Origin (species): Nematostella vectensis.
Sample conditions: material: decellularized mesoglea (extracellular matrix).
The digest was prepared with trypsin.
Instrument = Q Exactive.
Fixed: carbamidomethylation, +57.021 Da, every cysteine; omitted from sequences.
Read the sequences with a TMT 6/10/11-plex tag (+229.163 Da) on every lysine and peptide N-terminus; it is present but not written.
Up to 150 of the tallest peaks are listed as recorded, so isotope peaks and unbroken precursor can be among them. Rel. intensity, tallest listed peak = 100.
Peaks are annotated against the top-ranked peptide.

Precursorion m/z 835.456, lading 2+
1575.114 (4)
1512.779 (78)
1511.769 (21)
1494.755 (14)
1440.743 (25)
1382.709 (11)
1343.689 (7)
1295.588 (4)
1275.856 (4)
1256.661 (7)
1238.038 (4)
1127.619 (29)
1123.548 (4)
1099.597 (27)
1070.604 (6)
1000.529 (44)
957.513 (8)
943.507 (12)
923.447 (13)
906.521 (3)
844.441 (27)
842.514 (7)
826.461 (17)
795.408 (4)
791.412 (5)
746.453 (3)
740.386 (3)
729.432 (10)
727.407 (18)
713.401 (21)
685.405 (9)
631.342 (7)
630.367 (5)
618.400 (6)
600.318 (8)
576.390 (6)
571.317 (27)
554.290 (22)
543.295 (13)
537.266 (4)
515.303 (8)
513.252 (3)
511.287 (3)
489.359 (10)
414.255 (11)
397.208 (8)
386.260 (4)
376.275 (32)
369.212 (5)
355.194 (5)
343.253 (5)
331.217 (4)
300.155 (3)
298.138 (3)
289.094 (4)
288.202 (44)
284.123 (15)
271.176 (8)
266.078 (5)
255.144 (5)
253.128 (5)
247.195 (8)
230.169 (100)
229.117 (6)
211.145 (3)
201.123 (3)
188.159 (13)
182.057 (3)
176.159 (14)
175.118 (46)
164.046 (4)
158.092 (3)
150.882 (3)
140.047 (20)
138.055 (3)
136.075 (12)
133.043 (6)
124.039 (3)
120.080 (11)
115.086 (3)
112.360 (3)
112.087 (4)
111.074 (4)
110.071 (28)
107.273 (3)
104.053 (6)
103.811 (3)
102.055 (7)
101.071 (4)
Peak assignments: imm E at 102.055; imm M at 104.053; imm R-NH3 at 112.087; y(1)-NH3 at 158.092; y(1) at 175.118; intact tag at 230.169; y(2)-NH3 at 271.176; internal-PGE at 284.123; y(2) at 288.202; internal-EGL at 300.155; a(2) at 386.260; internal-PGEL at 397.208; b(2) at 414.255; a(3) at 515.303; b(3) at 543.295; y(5)-NH3 at 554.290; y(5) at 571.317; b(4) at 600.318; a(5) at 685.405; b(5) at 713.401; y(7) at 727.407; b(6) at 844.441; b(7) at 943.507; y(9) at 957.513; b(8) at 1000.529; y(10) at 1070.604; b(9) at 1099.597; y(11) at 1127.619; y(12) at 1256.661; y(13) at 1343.689; b(12) at 1382.709
Hits:
* PSEGLMVGVPGELR [0.99]
PTMs: only the fixed ones
Bonds covered: 11 of 13
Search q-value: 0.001
From protein: Gamma-glutamyltransferase (NEMVEDRAFT_v1g100407, A7S179)
Protein's organism: Nematostella vectensis
Neutral mass: 1668.897 Da